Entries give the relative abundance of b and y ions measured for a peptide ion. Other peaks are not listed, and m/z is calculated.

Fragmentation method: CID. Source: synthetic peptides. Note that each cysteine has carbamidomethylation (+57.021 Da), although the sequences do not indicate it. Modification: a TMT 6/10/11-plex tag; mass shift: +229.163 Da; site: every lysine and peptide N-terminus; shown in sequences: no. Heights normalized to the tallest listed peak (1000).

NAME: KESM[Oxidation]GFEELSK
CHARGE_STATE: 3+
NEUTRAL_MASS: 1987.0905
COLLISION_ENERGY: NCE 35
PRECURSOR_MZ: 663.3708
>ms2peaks
[642.339,1000] b(7)++
[463.308,40] y(2)
[636.821,30] y(9)++
[706.860,30] b(8)++
[576.392,20] y(3)
[577.818,20] b(6)++
[705.434,20] y(4)
[763.402,20] b(9)++
[358.739,10] b(2)++
[834.477,10] y(5)

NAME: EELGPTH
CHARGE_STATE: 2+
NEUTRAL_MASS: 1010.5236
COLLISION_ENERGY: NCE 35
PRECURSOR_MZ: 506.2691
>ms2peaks
[856.461,1000] b(6)
[488.255,680] b(2)
[658.361,360] b(4)
[156.077,300] y(1)
[601.339,230] b(3)
[411.199,110] y(4)
[524.283,110] y(5)
[354.177,90] y(3)
[755.414,70] b(5)
[359.213,50] b(1)
[653.325,50] y(6)
[257.124,40] y(2)

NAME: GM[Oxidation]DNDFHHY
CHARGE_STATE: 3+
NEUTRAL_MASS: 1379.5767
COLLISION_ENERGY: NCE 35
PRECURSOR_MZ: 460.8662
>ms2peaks
[434.227,1000] b(2)
[416.672,410] y(6)++
[600.259,410] b(8)++
[302.137,270] y(4)++
[549.254,230] b(3)
[603.267,190] y(4)
[319.140,160] y(2)
[778.324,150] b(5)
[718.294,140] y(5)
[182.081,110] y(1)
[359.651,110] y(5)++
[531.729,60] b(7)++
[287.192,40] b(1)
[663.297,30] b(4)
[228.603,20] y(3)++
[456.199,20] y(3)
[1062.451,20] b(7)
[925.392,10] b(6)

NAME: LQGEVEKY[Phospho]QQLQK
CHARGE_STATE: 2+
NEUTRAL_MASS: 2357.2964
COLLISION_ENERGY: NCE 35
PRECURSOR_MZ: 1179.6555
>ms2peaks
[1116.565,1000] y(6)
[885.488,210] b(6)
[657.377,140] b(4)
[1473.823,130] y(7)
[992.021,120] b(12)++
[376.276,110] y(1)
[756.445,110] b(5)
[944.503,100] y(11)++
[1242.746,100] b(7)
[1983.035,100] b(12)
[504.334,90] y(2)
[873.536,90] y(5)
[745.477,80] y(4)
[471.313,70] b(2)
[617.418,70] y(3)
[1854.977,70] b(11)
[1887.998,70] y(11)
[871.450,60] b(10)++
[927.992,60] b(11)++
[1485.776,60] b(8)
[1613.834,50] b(9)
[1701.934,50] y(9)
[1741.893,50] b(10)
[851.471,40] y(9)++
[915.992,40] y(10)++
[528.334,30] b(3)
[1008.532,30] y(12)++
[737.415,20] y(7)++
[1602.866,20] y(8)
[343.254,10] b(1)
[743.391,10] b(8)++
[807.421,10] b(9)++
[1830.977,10] y(10)

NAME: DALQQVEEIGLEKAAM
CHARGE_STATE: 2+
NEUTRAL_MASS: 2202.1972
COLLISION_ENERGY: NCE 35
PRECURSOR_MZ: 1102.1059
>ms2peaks
[992.062,1000] b(14)++
[1027.580,960] b(15)++
[948.539,930] y(7)
[1142.589,610] b(8)
[785.435,530] b(5)
[1255.673,530] b(9)
[1319.708,490] y(10)
[956.543,480] b(13)++
[1013.547,450] b(7)
[884.504,400] b(6)
[657.377,380] b(4)
[1061.623,380] y(8)
[1190.665,300] y(9)
[1418.776,290] y(11)
[529.318,230] b(3)
[649.390,230] y(4)
[778.433,190] y(5)
[1312.695,160] b(10)
[1546.835,160] y(12)
[416.234,150] b(2)
[1554.821,150] b(12)
[345.197,140] b(1)
[891.517,130] y(6)
[1425.779,110] b(11)
[1674.893,110] y(13)
[1859.015,100] y(15)
[1787.977,60] y(14)
[930.011,10] y(15)++

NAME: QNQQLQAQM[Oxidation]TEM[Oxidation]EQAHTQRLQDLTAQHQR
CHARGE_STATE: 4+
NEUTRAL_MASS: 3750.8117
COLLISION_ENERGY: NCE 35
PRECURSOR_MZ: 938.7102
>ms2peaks
[901.972,1000] y(15)++
[841.473,750] b(5)
[1219.085,700] y(20)++
[728.389,600] b(4)
[1168.627,600] b(8)
[866.453,550] y(14)++
[967.126,550] b(22)+++
[1104.040,550] y(18)++
[853.464,500] y(7)
[969.531,450] b(6)
[1292.603,400] y(21)++
[797.924,350] y(13)++
[1040.569,350] b(7)
[1392.671,350] b(21)++
[904.757,300] y(22)+++
[1356.632,250] y(22)++
[600.330,200] b(3)
[862.071,200] y(21)+++
[1030.523,200] y(17)++
[1079.496,200] b(16)++
[1194.050,200] b(18)++
[472.272,150] b(2)
[639.332,150] y(5)
[736.363,150] y(18)+++
[813.059,150] y(20)+++
[848.402,150] b(19)+++
[968.491,150] y(8)
[1096.549,150] y(9)
[1150.554,150] b(27)+++
[1209.633,150] y(10)
[1315.663,150] b(9)
[1328.642,150] b(20)++
[1392.151,150] y(23)++
[1456.180,150] y(24)++
[601.650,100] y(15)+++
[683.371,100] y(11)++
[740.380,100] y(6)
[747.400,100] y(12)++
[779.377,100] y(19)+++
[966.001,100] y(16)++
[1008.817,100] y(25)+++
[1038.503,100] b(24)+++
[1062.182,100] b(25)+++
[1130.020,100] b(17)++
[358.229,50] b(1)
[440.236,50] y(3)
[971.123,50] y(24)+++
[1004.820,50] b(23)+++
[1094.190,50] y(27)+++
[1132.204,50] y(28)+++
[1416.710,50] b(10)